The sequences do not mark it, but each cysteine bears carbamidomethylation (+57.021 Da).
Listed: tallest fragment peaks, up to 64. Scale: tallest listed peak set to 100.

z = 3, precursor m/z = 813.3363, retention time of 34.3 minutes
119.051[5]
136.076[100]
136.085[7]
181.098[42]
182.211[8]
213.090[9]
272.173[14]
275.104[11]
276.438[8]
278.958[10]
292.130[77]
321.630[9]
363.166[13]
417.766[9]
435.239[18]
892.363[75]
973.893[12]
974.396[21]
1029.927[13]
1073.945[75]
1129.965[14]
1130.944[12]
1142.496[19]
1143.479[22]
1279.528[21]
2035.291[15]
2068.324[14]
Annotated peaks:
mz,ion
272.173,y(2)+
435.239,y(3)+
1142.496,y(9)+
1279.528,y(10)+
892.363,y(14)++
973.893,y(15)++
1073.945,y(17)++
292.130,b(2)+
363.166,b(3)+
275.104,b(2)-NH3+
213.090,int. PD
136.076,imm Y
974.396,y(15)++ 13C
Potential peptides:
  YQAEYPDEYHGEYQDDYPR	highly likely
PTMs: none
Matched intensity: 71%
Bond coverage: 8 of 18
Source protein: Calponin-3 (CNN3, Q15417)
Location: 300-318
Species: Homo sapiens

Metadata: Sampled organism(s): Homo sapiens. Spectra were acquired by HCD fragmentation.